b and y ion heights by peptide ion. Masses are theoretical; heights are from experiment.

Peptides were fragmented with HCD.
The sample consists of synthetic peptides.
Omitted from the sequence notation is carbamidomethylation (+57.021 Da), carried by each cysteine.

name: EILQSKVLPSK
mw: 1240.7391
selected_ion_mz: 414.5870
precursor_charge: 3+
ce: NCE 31
m_z: [147.113, 166.102, 234.145, 243.134, 331.198, 336.226, 379.742, 443.771, 444.282, 500.314, 543.350, 671.445, 758.477, 886.536]
RelativeIntensity: [49, 5, 26, 3, 100, 6, 25, 19, 37, 58, 23, 6, 29, 4]
annotation: ["y1", "y3++", "y2", "b2", "y3", "y6++", "y7++", "y8++", "y4", "y9++", "y5", "y6", "y7", "y8"]

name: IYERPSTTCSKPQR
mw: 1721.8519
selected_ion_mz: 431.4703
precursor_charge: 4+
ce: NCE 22
m_z: [277.155, 400.230, 439.895, 482.909, 537.263]
RelativeIntensity: [2, 3, 2, 46, 100]
annotation: ["b2", "y3", "y11+++", "y12+++", "y13+++"]

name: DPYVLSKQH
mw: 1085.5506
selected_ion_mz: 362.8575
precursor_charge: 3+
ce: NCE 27
m_z: [156.077, 206.619, 213.087, 250.135, 284.135, 306.677, 356.211, 376.150, 412.230, 437.743, 486.269, 499.262, 612.346, 711.415, 874.478]
RelativeIntensity: [100, 2, 7, 9, 13, 34, 48, 9, 14, 38, 15, 71, 76, 16, 6]
annotation: ["y1", "y3++", "b2", "y4++", "y2", "y5++", "y6++", "b3", "y3", "y7++", "y8++", "y4", "y5", "y6", "y7"]

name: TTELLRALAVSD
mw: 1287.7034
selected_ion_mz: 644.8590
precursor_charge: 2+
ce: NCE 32
m_z: [134.045, 203.103, 221.077, 320.145, 332.145, 357.711, 391.182, 393.229, 445.229, 449.771, 485.290, 714.414, 731.405, 785.452, 844.489, 898.536, 957.573, 969.573, 1068.641, 1086.615, 1155.673]
RelativeIntensity: [15, 16, 100, 8, 7, 1, 3, 6, 3, 4, 6, 8, 8, 11, 11, 24, 11, 76, 51, 19, 1]
annotation: ["y1", "b2", "y2", "y3", "b3", "b6++", "y4", "b7++", "b4", "b8++", "b9++", "b6", "y7", "b7", "y8", "b8", "y9", "b9", "b10", "y10", "b11"]

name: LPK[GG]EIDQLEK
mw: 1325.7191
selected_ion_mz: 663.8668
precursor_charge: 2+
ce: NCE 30
m_z: [147.113, 211.144, 276.155, 389.239, 453.282, 469.751, 517.298, 558.798, 582.325, 607.325, 632.325, 695.409, 745.409, 810.436, 874.452, 938.494, 1051.578, 1116.589, 1180.621, 1213.642]
RelativeIntensity: [6, 2, 5, 2, 6, 1, 5, 6, 4, 100, 3, 2, 4, 3, 9, 6, 3, 8, 3, 2]
annotation: ["y1", "b2", "y2", "y3", "b3", "b7++", "y4", "y8++", "b4", "y9++", "y5", "b5", "y6", "b6", "y7", "b7", "b8", "y8", "b9", "y9"]

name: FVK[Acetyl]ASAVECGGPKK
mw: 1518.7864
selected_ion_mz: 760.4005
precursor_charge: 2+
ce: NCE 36
m_z: [147.113, 247.144, 372.261, 417.250, 429.282, 486.303, 488.287, 637.332, 646.334, 775.377, 874.467, 945.482, 1032.514, 1103.551, 1273.657]
RelativeIntensity: [3, 8, 20, 44, 8, 18, 4, 18, 42, 31, 27, 35, 100, 93, 60]
annotation: ["y1", "b2", "y3", "b3", "y4", "y5", "b4", "y12++", "y6", "y7", "b8", "y9", "y10", "y11", "y12"]

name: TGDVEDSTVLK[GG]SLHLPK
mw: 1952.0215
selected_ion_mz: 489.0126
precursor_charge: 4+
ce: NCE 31
m_z: [147.113, 159.076, 244.166, 247.658, 274.103, 347.716, 350.554, 357.250, 373.172, 383.577, 468.785, 494.309, 502.214, 525.327, 574.861, 607.393, 617.241, 625.385, 668.901, 694.425, 704.273, 726.414, 790.936, 936.562]
RelativeIntensity: [19, 26, 100, 2, 58, 3, 2, 23, 17, 2, 26, 12, 11, 59, 26, 6, 11, 11, 5, 42, 2, 9, 7, 22]
annotation: ["y1", "b2", "y2", "y4++", "b3", "y6++", "y8+++", "y3", "b4", "y9+++", "y7++", "y4", "b5", "y8++", "y9++", "y5", "b6", "y10++", "y11++", "y6", "b7", "y12++", "y13++", "y7"]